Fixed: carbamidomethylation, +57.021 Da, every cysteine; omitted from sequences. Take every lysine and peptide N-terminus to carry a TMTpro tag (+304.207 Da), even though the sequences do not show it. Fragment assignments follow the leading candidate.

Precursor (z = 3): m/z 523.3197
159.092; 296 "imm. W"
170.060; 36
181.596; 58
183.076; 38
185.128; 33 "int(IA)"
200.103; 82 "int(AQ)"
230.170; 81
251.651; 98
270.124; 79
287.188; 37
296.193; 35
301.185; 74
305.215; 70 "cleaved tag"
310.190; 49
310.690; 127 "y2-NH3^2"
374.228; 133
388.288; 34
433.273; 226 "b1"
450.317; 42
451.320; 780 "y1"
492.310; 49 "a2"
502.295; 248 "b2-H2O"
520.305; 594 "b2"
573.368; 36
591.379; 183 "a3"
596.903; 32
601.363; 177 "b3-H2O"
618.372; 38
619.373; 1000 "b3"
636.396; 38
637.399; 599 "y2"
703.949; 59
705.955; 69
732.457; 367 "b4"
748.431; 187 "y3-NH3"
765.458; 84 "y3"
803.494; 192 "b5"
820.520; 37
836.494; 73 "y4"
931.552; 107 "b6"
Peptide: QSVIAQWK
Assignment confidence: confident
Also possible: -
Chemical formula: C60[13C]14H120N14[15N]4O18 | Monoisotopic mass: 1566.9379 Da | Precursor error: -0.4 ppm | Explained intensity: 83% | Backbone bonds with an ion: 7 of 7 | Source protein: Fatty-acid amide hydrolase 1 (Faah, O08914)

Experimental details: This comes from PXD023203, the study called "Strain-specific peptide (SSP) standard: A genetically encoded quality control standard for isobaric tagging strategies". The sample is from Mus musculus. Conditions of this sample: material: liver; mixed channels: liver from 8 mouse strains (129S1/SvImJ, A/J, C57BL/6J, CAST/EiJ, NOD/ShiLtJ, NZO/HlLtJ, PWK/PhJ, WSB/EiJ). Proteins were cut into peptides with trypsin. Spectra were recorded on Orbitrap Eclipse using HCD fragmentation.